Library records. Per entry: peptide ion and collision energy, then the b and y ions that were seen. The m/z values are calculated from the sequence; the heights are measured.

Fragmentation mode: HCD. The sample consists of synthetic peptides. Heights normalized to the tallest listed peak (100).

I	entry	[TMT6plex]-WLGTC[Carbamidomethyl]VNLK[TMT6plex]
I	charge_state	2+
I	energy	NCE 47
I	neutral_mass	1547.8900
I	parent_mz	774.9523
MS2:
> Mz:376.276; intensity:57; assignment:y1
> Mz:416.250; intensity:100; assignment:b1
> Mz:489.360; intensity:23; assignment:y2
> Mz:529.334; intensity:27; assignment:b2
> Mz:586.355; intensity:23; assignment:b3
> Mz:603.403; intensity:19; assignment:y3
> Mz:687.403; intensity:15; assignment:b4
> Mz:702.471; intensity:5; assignment:y4
> Mz:847.433; intensity:10; assignment:b5
> Mz:862.502; intensity:2; assignment:y5
> Mz:946.502; intensity:3; assignment:b6
> Mz:1020.571; intensity:4; assignment:y7
> Mz:1060.545; intensity:4; assignment:b7
> Mz:1133.655; intensity:2; assignment:y8
//

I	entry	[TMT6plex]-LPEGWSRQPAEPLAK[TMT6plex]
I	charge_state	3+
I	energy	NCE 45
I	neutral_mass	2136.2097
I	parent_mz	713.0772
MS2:
> Mz:329.228; intensity:2; assignment:y4 2+
> Mz:343.254; intensity:100; assignment:b1
> Mz:376.276; intensity:60; assignment:y1
> Mz:440.307; intensity:4; assignment:b2
> Mz:447.313; intensity:63; assignment:y2
> Mz:528.295; intensity:9; assignment:b7 2+
> Mz:560.397; intensity:21; assignment:y3
> Mz:569.350; intensity:21; assignment:b3
> Mz:592.325; intensity:4; assignment:b8 2+
> Mz:619.875; intensity:2; assignment:y9 2+
> Mz:626.371; intensity:31; assignment:b4
> Mz:657.450; intensity:90; assignment:y4
> Mz:663.391; intensity:2; assignment:y10 2+
> Mz:676.370; intensity:2; assignment:b10 2+
> Mz:740.891; intensity:5; assignment:b11 2+
> Mz:784.941; intensity:6; assignment:y12 2+
> Mz:786.492; intensity:8; assignment:y5
> Mz:789.417; intensity:2; assignment:b12 2+
> Mz:812.450; intensity:15; assignment:b5
> Mz:849.462; intensity:2; assignment:y13 2+
> Mz:857.529; intensity:7; assignment:y6
> Mz:881.478; intensity:4; assignment:b14 2+
> Mz:897.989; intensity:12; assignment:y14 2+
> Mz:899.482; intensity:10; assignment:b6
> Mz:954.582; intensity:23; assignment:y7
> Mz:1055.583; intensity:4; assignment:b7
> Mz:1082.641; intensity:3; assignment:y8
> Mz:1480.775; intensity:2; assignment:b11
> Mz:1577.827; intensity:1; assignment:b12
//

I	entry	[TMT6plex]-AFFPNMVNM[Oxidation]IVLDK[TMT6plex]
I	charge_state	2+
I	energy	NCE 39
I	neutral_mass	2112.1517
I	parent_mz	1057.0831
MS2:
> Mz:301.207; intensity:59; assignment:b1
> Mz:376.276; intensity:98; assignment:y1
> Mz:448.276; intensity:100; assignment:b2
> Mz:491.303; intensity:24; assignment:y2
> Mz:595.344; intensity:80; assignment:b3
> Mz:604.387; intensity:31; assignment:y3
> Mz:692.397; intensity:2; assignment:b4
> Mz:703.455; intensity:24; assignment:y4
> Mz:806.440; intensity:19; assignment:b5
> Mz:816.539; intensity:9; assignment:y5
> Mz:937.480; intensity:17; assignment:b6
> Mz:1036.549; intensity:10; assignment:b7
> Mz:1077.618; intensity:1; assignment:y7
> Mz:1150.592; intensity:7; assignment:b8
> Mz:1518.822; intensity:1; assignment:y11
//

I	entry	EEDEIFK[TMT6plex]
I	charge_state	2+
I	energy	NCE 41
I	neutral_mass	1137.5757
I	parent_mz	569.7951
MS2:
> Mz:259.092; intensity:5; assignment:b2
> Mz:374.119; intensity:4; assignment:b3
> Mz:376.276; intensity:61; assignment:y1
> Mz:503.162; intensity:2; assignment:b4
> Mz:523.344; intensity:100; assignment:y2
> Mz:636.428; intensity:19; assignment:y3
> Mz:765.471; intensity:4; assignment:y4
> Mz:880.498; intensity:3; assignment:y5
//

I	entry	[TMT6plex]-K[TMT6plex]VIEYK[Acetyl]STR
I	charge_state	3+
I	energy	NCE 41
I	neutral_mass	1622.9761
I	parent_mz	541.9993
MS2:
> Mz:175.119; intensity:100; assignment:y1
> Mz:276.167; intensity:12; assignment:y2
> Mz:294.218; intensity:60; assignment:b1 2+
> Mz:343.752; intensity:58; assignment:b2 2+
> Mz:363.199; intensity:18; assignment:y3
> Mz:400.294; intensity:46; assignment:b3 2+
> Mz:464.815; intensity:92; assignment:b4 2+
> Mz:533.304; intensity:17; assignment:y4
> Mz:546.347; intensity:40; assignment:b5 2+
> Mz:587.428; intensity:18; assignment:b1
> Mz:631.400; intensity:26; assignment:b6 2+
> Mz:674.916; intensity:9; assignment:b7 2+
> Mz:686.497; intensity:7; assignment:b2
> Mz:696.367; intensity:47; assignment:y5
> Mz:799.581; intensity:8; assignment:b3
> Mz:825.410; intensity:40; assignment:y6
> Mz:928.623; intensity:7; assignment:b4
> Mz:938.494; intensity:30; assignment:y7
> Mz:1037.563; intensity:28; assignment:y8
> Mz:1091.687; intensity:5; assignment:b5
//

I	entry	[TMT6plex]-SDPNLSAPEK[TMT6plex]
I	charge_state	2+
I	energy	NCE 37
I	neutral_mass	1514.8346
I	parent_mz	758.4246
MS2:
> Mz:317.202; intensity:9; assignment:b1
> Mz:376.276; intensity:24; assignment:y1
> Mz:432.229; intensity:100; assignment:b2
> Mz:505.318; intensity:2; assignment:y2
> Mz:529.282; intensity:1; assignment:b3
> Mz:602.371; intensity:64; assignment:y3
> Mz:643.325; intensity:11; assignment:b4
> Mz:673.408; intensity:20; assignment:y4
> Mz:756.409; intensity:10; assignment:b5
> Mz:760.440; intensity:20; assignment:y5
> Mz:843.441; intensity:16; assignment:b6
> Mz:873.524; intensity:7; assignment:y6
> Mz:914.478; intensity:15; assignment:b7
> Mz:987.567; intensity:3; assignment:y7
> Mz:1084.620; intensity:38; assignment:y8
> Mz:1140.573; intensity:3; assignment:b9
> Mz:1199.647; intensity:2; assignment:y9
//

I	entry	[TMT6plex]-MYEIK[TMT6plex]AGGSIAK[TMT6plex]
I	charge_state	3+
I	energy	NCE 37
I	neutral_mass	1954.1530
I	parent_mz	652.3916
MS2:
> Mz:361.211; intensity:78; assignment:b1
> Mz:376.276; intensity:79; assignment:y1
> Mz:447.313; intensity:63; assignment:y2
> Mz:524.274; intensity:28; assignment:b2
> Mz:560.397; intensity:24; assignment:y3
> Mz:562.333; intensity:88; assignment:b5 2+
> Mz:595.387; intensity:49; assignment:y8 2+
> Mz:597.852; intensity:40; assignment:b6 2+
> Mz:626.362; intensity:23; assignment:b7 2+
> Mz:647.429; intensity:16; assignment:y4
> Mz:653.317; intensity:100; assignment:b3
> Mz:654.873; intensity:19; assignment:b8 2+
> Mz:698.389; intensity:52; assignment:b9 2+
> Mz:704.450; intensity:26; assignment:y5
> Mz:716.450; intensity:42; assignment:y10 2+
> Mz:754.931; intensity:37; assignment:b10 2+
> Mz:761.472; intensity:80; assignment:y6
> Mz:766.401; intensity:36; assignment:b4
> Mz:790.450; intensity:37; assignment:b11 2+
> Mz:797.982; intensity:86; assignment:y11 2+
> Mz:832.509; intensity:81; assignment:y7
//

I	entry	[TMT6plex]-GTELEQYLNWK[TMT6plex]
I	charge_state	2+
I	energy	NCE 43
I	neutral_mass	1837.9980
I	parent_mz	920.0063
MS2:
> Mz:287.192; intensity:26; assignment:b1
> Mz:376.276; intensity:65; assignment:y1
> Mz:388.239; intensity:31; assignment:b2
> Mz:517.282; intensity:100; assignment:b3
> Mz:562.355; intensity:38; assignment:y2
> Mz:630.366; intensity:39; assignment:b4
> Mz:676.398; intensity:27; assignment:y3
> Mz:759.409; intensity:56; assignment:b5
> Mz:789.482; intensity:11; assignment:y4
> Mz:887.467; intensity:50; assignment:b6
> Mz:952.545; intensity:5; assignment:y5
> Mz:1050.531; intensity:20; assignment:b7
> Mz:1080.604; intensity:3; assignment:y6
> Mz:1163.615; intensity:6; assignment:b8
> Mz:1209.646; intensity:1; assignment:y7
> Mz:1277.657; intensity:4; assignment:b9
//

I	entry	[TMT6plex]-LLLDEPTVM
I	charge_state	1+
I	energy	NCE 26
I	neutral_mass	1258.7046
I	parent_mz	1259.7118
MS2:
> Mz:343.254; intensity:10; assignment:b1
> Mz:447.227; intensity:8; assignment:y4
> Mz:456.338; intensity:18; assignment:b2
> Mz:569.422; intensity:23; assignment:b3
> Mz:684.449; intensity:71; assignment:b4
> Mz:813.492; intensity:100; assignment:b5
> Mz:910.545; intensity:5; assignment:b6
> Mz:917.465; intensity:3; assignment:y8
> Mz:1011.592; intensity:13; assignment:b7
> Mz:1110.661; intensity:48; assignment:b8
//

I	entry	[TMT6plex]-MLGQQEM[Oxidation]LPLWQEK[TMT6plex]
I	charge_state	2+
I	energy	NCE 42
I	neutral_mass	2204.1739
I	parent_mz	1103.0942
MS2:
> Mz:361.211; intensity:100; assignment:b1
> Mz:376.276; intensity:72; assignment:y1
> Mz:474.295; intensity:52; assignment:b2
> Mz:505.318; intensity:35; assignment:y2
> Mz:531.316; intensity:42; assignment:b3
> Mz:633.377; intensity:32; assignment:y3
> Mz:659.375; intensity:44; assignment:b4
> Mz:787.433; intensity:34; assignment:b5
> Mz:819.456; intensity:29; assignment:y4
> Mz:916.476; intensity:55; assignment:b6
> Mz:932.540; intensity:6; assignment:y5
> Mz:1029.593; intensity:34; assignment:y6
> Mz:1063.511; intensity:5; assignment:b7
> Mz:1142.677; intensity:3; assignment:y7
> Mz:1176.595; intensity:2; assignment:b8
//

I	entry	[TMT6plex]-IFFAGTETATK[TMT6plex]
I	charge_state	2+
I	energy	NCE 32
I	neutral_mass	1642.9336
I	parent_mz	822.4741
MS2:
> Mz:343.254; intensity:100; assignment:b1
> Mz:376.276; intensity:39; assignment:y1
> Mz:477.323; intensity:35; assignment:y2
> Mz:490.323; intensity:67; assignment:b2
> Mz:548.361; intensity:25; assignment:y3
> Mz:637.391; intensity:53; assignment:b3
> Mz:649.408; intensity:37; assignment:y4
> Mz:708.428; intensity:39; assignment:b4
> Mz:765.450; intensity:16; assignment:b5
> Mz:778.451; intensity:18; assignment:y5
> Mz:866.497; intensity:12; assignment:b6
> Mz:879.498; intensity:14; assignment:y6
> Mz:936.520; intensity:55; assignment:y7
> Mz:995.540; intensity:19; assignment:b7
> Mz:1007.557; intensity:44; assignment:y8
> Mz:1096.588; intensity:12; assignment:b8
> Mz:1154.625; intensity:34; assignment:y9
> Mz:1167.625; intensity:10; assignment:b9
> Mz:1268.672; intensity:7; assignment:b10
> Mz:1301.694; intensity:53; assignment:y10
//

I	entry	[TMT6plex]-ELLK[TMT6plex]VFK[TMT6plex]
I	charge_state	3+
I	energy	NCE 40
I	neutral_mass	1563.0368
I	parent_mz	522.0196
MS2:
> Mz:359.213; intensity:100; assignment:b1
> Mz:376.276; intensity:59; assignment:y1
> Mz:471.823; intensity:63; assignment:b4 2+
> Mz:472.297; intensity:70; assignment:b2
> Mz:490.339; intensity:37; assignment:y4 2+
> Mz:521.357; intensity:42; assignment:b5 2+
> Mz:523.344; intensity:95; assignment:y2
> Mz:546.881; intensity:39; assignment:y5 2+
> Mz:585.381; intensity:55; assignment:b3
> Mz:594.891; intensity:23; assignment:b6 2+
> Mz:603.423; intensity:73; assignment:y6 2+
> Mz:622.413; intensity:84; assignment:y3
> Mz:942.639; intensity:7; assignment:b4
> Mz:979.670; intensity:11; assignment:y4
> Mz:1041.707; intensity:4; assignment:b5
> Mz:1092.755; intensity:4; assignment:y5
> Mz:1188.776; intensity:2; assignment:b6
//